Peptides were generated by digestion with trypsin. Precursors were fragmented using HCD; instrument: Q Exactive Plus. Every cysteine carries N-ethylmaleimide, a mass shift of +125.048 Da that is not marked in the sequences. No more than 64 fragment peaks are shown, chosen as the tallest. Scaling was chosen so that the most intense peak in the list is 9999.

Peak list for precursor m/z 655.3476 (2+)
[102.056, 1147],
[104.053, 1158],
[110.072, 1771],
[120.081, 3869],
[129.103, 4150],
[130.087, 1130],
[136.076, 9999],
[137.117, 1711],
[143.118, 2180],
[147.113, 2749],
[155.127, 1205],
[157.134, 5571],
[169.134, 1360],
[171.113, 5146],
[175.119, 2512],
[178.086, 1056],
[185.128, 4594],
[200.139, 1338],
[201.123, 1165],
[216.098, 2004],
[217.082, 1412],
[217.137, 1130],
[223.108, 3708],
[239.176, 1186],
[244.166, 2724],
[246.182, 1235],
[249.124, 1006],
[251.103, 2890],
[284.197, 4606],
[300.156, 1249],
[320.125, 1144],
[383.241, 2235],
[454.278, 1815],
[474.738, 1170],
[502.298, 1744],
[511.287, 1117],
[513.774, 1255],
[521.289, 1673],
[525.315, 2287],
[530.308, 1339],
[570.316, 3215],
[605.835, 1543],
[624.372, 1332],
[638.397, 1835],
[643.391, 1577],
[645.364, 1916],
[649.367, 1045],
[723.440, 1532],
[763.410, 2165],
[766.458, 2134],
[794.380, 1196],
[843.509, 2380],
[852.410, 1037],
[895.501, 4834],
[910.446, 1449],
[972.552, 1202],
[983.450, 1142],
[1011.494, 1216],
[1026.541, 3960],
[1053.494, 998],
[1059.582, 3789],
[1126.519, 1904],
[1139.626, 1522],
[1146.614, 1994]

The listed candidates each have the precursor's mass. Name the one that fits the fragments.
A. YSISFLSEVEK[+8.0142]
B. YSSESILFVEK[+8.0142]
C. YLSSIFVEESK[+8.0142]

B

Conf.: 90%
Annotated peaks:
immonium E: 102.06
immonium F: 120.08
immonium Y: 136.08
y(1)-H2O: 137.12
y(1): 155.13
a(2): 223.11
b(2): 251.10
b(3)-H2O: 320.13
y(3): 383.24
y(9)-H2O(2+): 521.29
y(4): 530.31
y(5): 643.39
y(7): 843.51
y(8): 972.55
y(9): 1059.58
y(10): 1146.61